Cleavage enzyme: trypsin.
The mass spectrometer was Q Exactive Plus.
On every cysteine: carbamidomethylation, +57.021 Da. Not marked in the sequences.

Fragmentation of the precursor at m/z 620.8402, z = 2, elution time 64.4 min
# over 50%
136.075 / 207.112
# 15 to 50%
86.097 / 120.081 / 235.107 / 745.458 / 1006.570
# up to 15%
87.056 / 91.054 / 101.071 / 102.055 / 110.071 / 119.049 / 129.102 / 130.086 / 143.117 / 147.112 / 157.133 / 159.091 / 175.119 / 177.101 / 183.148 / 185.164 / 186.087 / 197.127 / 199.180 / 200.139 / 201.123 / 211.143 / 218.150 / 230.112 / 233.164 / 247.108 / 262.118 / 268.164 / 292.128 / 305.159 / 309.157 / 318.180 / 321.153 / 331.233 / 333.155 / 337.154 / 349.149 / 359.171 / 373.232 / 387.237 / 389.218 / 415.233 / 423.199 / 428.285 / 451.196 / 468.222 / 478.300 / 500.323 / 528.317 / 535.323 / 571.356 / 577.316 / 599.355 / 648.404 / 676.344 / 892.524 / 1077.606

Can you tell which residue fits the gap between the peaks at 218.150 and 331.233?
The interval measures 113.083 and matches leucine or isoleucine (L/I), residue mass 113.084.

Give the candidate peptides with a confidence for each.
* YAGGFPIGFLAK (prob. 0.99)

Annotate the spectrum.
136.08	imm Y
207.11	a2
86.10	imm L/I
745.46	y7
120.08	imm F
235.11	b2
1006.57	y10
535.32	y5
129.10	y1-H2O
415.23	internal GFPI
147.11	y1
183.15	internal PI-CO
331.23	y3
373.23	y7(2+)
218.15	y2
268.16	internal PIG
528.32	internal PIGFL
1077.61	y11
478.30	y4
318.18	internal IGF
292.13	b3
130.09	y1-NH3
349.15	b4
211.14	internal PI
201.12	y2-NH3
599.36	internal PIGFLA
321.15	a4
333.16	internal AGGF
892.52	y8
389.22	internal GFLA
200.14	y2-H2O
648.40	y6
186.09	internal AGG
262.12	internal GGF
359.17	internal GGFP

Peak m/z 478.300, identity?
The m/z 478.300 peak is y4, meaning the last 4 residues (FLAK), charge 1+.